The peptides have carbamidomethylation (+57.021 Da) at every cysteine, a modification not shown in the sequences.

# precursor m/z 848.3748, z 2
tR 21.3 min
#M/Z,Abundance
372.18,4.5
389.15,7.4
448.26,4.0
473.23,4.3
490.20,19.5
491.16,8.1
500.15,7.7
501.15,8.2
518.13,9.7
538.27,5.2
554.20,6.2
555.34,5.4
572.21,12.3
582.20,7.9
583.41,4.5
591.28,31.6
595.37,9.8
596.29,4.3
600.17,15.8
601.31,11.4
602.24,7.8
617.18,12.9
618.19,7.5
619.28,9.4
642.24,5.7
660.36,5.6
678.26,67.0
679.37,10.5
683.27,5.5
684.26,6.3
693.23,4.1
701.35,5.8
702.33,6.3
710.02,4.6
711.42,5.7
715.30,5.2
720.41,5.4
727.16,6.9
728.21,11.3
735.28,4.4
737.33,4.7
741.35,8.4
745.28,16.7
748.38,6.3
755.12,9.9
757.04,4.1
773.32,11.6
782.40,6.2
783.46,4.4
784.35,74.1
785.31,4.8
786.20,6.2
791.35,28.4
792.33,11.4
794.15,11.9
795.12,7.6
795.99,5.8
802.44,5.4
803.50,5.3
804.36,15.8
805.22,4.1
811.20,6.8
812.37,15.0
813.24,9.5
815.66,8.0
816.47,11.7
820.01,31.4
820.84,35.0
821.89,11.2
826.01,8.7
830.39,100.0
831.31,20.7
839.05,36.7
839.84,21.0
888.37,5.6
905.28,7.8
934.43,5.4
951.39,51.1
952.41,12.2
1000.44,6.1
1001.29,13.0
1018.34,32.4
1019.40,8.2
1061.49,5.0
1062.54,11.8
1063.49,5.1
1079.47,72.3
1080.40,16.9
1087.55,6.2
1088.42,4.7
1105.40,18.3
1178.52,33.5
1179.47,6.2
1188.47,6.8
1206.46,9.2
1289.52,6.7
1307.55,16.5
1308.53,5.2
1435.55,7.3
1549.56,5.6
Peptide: CNENVQCLSTTQNK, low, 55%; CNEVNQCLSTTQNK, very low, 15%; other, very low, 30%
Precursor neutral mass: 1694.735 Da
Peak assignments, taking the likeliest candidate: 389.15 -> y3; 490.20 -> y4; 591.28 -> y5; 678.26 -> y6; 791.35 -> y7; 951.39 -> y8; 1079.47 -> y9; 1178.52 -> y10; 711.42 -> y12^2+; 518.13 -> b4; 617.18 -> b5; 745.28 -> b6; 905.28 -> b7; 1018.34 -> b8; 1105.40 -> b9; 1206.46 -> b10; 1307.55 -> b11; 1435.55 -> b12; 1549.56 -> b13; 372.18 -> y3-NH3; 473.23 -> y4-NH3; 660.36 -> y6-H2O; 773.32 -> y7-H2O; 934.43 -> y8-NH3; 1061.49 -> y9-H2O; 500.15 -> b4-H2O; 501.15 -> b4-NH3; 600.17 -> b5-NH3; 727.16 -> b6-H2O; 728.21 -> b6-NH3; 1000.44 -> b8-H2O; 1001.29 -> b8-NH3; 1188.47 -> b10-H2O; 1289.52 -> b11-H2O; 839.05 -> parent-H2O^2+; 491.16 -> y4 isotope; 679.37 -> y6 isotope; 792.33 -> y7 isotope; 952.41 -> y8 isotope; 1019.40 -> b8 isotope; 1080.40 -> y9 isotope; 1179.47 -> y10 isotope; 1308.53 -> b11 isotope

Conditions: Experimental condition: run type: standard; material: synthetic tryptic peptide pool. Note that the data were acquired on Orbitrap Fusion ETD with CID fragmentation. Fragment tolerance: 0.5 m/z. Material: synthetic peptides.